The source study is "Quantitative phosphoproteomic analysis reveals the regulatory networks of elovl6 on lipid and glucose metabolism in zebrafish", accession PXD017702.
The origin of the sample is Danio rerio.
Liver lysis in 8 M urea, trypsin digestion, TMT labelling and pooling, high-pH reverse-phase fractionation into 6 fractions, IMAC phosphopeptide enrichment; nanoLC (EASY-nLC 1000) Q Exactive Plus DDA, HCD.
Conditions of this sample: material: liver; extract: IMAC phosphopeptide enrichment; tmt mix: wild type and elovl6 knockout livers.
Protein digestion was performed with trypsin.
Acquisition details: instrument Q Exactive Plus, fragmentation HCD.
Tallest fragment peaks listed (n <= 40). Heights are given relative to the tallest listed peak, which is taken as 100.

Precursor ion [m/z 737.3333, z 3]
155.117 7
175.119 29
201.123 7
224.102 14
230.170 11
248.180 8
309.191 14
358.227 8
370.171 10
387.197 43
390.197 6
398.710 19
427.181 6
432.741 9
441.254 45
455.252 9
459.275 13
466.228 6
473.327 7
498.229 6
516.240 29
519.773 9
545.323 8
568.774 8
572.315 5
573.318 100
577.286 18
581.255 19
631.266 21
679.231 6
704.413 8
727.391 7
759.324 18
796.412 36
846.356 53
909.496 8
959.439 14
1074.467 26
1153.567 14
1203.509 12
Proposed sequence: [TMT6plex]-QTNPGS[Phospho]LEDLSQDEPDR
Est. probability: 99%
Chemical formula: C84[13C]4H142N24[15N]O39P; Monoisotopic mass: 2208.9739 Da; Mass error: +1.9 ppm; Source protein: Inositol hexakisphosphate and diphosphoinositol-pentakisphosphate kinase 1 isoform X1 (ppip5k1b, A0AC58IY18); Protein positions: 945-961; Organism: Danio rerio; Residues the ladder does not order: P4-G5, S6-L7, P15-D16
Fragment assignments: 175.119 = y1, 201.123 = LS internal, 230.170 = intact tag, 358.227 = b1, 370.171 = y3-NH3, 387.197 = y3, 459.275 = b2, 498.229 = y4-H2O, 516.240 = y4, 545.323 = a3, 573.318 = b3, 631.266 = y5, 679.231 = PGS[Phospho]LED internal, 727.391 = b5, 759.324 = y6, 796.412 = b6-H3PO4, 846.356 = y7, 909.496 = b7-H3PO4, 959.439 = y8, 1074.467 = y9, 1153.567 = b9-H3PO4, 1203.509 = y10